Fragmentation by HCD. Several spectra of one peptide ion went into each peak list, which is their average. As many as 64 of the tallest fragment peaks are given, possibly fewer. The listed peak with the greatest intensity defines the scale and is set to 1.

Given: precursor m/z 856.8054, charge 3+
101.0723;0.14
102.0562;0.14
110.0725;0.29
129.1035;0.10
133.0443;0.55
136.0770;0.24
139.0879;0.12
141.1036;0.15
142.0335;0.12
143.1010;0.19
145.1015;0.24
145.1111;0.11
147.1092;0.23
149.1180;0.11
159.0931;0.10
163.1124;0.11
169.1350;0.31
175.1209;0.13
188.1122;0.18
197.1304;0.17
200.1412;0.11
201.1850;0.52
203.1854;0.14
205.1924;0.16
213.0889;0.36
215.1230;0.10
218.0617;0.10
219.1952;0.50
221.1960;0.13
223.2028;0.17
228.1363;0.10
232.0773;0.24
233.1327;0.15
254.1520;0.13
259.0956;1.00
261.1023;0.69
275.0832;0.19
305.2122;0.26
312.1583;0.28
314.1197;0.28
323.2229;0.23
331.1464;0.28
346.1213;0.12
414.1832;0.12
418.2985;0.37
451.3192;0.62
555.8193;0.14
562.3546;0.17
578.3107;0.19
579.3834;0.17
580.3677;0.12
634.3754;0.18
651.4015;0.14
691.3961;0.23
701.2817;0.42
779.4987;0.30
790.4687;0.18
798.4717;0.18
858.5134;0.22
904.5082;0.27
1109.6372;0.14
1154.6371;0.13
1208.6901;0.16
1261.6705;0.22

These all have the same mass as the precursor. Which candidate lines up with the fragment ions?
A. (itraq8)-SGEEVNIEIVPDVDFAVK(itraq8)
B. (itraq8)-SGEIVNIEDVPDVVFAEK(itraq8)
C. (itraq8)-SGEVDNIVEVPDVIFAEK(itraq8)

The peptide is (itraq8)-SGEIVNIEDVPDVVFAEK(itraq8) (B). Matched ions (b and y): 2 for A, 10 for B and 5 for C.

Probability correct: 99%
Ions assigned: 451.3192 = y1, 904.5082 = b6, 305.2122 = whole tag, 691.3961 = b4, 1261.6705 = b9, 578.3107 = b3, 634.3754 = y3-NH3, 798.4717 = y4, 790.4687 = b5, 562.3546 = y2-H2O, 1208.6901 = y8, 651.4015 = y3, 102.0562 = Imm-E, 580.3677 = y2